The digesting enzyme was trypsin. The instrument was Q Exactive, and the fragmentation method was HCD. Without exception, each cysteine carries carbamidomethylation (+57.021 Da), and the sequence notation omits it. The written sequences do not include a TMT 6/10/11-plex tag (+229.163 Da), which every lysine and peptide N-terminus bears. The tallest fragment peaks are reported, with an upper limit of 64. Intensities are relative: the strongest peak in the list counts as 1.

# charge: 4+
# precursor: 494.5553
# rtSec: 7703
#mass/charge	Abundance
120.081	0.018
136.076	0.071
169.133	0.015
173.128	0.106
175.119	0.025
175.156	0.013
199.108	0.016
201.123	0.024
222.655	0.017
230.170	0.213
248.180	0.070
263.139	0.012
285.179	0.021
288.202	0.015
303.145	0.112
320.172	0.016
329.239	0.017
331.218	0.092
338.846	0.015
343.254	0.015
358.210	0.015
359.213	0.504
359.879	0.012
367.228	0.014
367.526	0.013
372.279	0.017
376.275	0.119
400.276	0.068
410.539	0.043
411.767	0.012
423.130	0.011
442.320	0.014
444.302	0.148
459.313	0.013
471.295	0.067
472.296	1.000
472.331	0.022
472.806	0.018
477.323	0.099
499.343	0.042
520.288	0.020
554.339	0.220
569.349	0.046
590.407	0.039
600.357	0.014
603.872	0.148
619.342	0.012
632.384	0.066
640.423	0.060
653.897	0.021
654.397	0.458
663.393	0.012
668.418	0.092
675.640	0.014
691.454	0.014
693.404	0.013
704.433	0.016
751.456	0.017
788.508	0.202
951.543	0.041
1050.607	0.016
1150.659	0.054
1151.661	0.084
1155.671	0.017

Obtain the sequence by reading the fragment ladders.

Charge 4+ and m/z 494.5553 put the neutral mass of the precursor at 1974.192 Da.

Reading from the C-terminal end, the y series starts at water plus a proton (19.018):
y1 376.275: +357.257 = K(+229.16)
y2 477.323: +101.048 = T
y3 590.407: +113.084 = L/I
y4 691.454: +101.047 = T
y5 788.508: +97.054 = P
What remains between the final y ion and the whole peptide (MH+)? 1186.69 = residues left unassigned

b series read N-terminus first; origin at a proton (1.007):
b1 359.213: +358.206 = E with the terminal +229.16
b2 472.296: +113.083 = L/I
b3 569.349: +97.053 = P
b4 668.418: +99.069 = V

Across the two ladders, b 668.418 to the complement of y 788.508: 519.28 = residues left unassigned

Partial sequence: ELPV<519.28>PTLTK. L stands for leucine or isoleucine, which have the same mass.

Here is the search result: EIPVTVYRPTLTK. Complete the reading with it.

The gap of 519.28 is TVYR, calculated 519.281.
The whole peptide comes to 1974.192 Da, against 1974.192 measured.

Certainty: 99%
Annotated peaks: 376.275 -> y1+ +K, 477.323 -> y2+ +T, 590.407 -> y3+ +L, 691.454 -> y4+ +T, 788.508 -> y5+ +P, 472.806 -> y6++ +R, 554.339 -> y7++ +Y, 603.872 -> y8++ +V, 654.397 -> y9++ +T, 359.213 -> b1+ +E, 472.296 -> b2+ +I, 569.349 -> b3+ +P, 668.418 -> b4+ +V, 693.404 -> b10++, 459.313 -> y2-H2O+, 751.456 -> b5-H2O+, 331.218 -> a1+, 444.302 -> a2+, 640.423 -> a4+, 173.128 -> int VT-CO, 199.108 -> int PT, 201.123 -> int VT, 263.139 -> int VY, 320.172 -> int YR, 520.288 -> int TVYR, 136.076 -> immonium Y, 230.170 -> tag ion